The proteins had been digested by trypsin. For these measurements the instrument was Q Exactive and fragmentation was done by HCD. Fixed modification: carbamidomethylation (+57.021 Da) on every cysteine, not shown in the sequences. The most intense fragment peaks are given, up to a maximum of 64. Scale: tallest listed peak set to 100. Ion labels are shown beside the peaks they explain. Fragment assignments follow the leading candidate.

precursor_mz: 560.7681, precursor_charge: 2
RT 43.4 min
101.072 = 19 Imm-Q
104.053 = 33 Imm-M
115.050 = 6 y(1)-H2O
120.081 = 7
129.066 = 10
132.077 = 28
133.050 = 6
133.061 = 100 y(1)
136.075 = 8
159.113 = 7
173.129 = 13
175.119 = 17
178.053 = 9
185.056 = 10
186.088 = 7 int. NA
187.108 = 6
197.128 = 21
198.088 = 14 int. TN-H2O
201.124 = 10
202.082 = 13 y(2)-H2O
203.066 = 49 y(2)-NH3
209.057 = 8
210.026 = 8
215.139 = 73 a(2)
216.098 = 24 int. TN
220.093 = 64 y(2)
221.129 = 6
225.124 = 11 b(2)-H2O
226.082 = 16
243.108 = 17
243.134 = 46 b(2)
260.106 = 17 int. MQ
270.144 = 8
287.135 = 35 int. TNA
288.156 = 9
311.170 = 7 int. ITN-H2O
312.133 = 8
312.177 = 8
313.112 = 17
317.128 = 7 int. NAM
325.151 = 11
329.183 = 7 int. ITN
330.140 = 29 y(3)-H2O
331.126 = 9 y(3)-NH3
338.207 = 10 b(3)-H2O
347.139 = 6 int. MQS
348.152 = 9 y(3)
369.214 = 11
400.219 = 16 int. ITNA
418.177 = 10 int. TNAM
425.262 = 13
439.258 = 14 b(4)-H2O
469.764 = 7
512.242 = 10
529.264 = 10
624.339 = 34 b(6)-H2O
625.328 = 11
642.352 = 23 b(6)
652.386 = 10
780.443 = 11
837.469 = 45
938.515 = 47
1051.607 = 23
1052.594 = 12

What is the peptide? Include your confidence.
1. EIITNAMQSN - confident, 99%

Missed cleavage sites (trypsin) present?
None.

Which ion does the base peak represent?
The peak at m/z 133.061 is the ion y(1), which here means the last residue (N), charge 1+.

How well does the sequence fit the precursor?
The calculated m/z comes out at 560.7688, for an error of -1.2 ppm.

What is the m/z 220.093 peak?
The peak at m/z 220.093 is y(2): the last 2 residues (SN), charge 1+.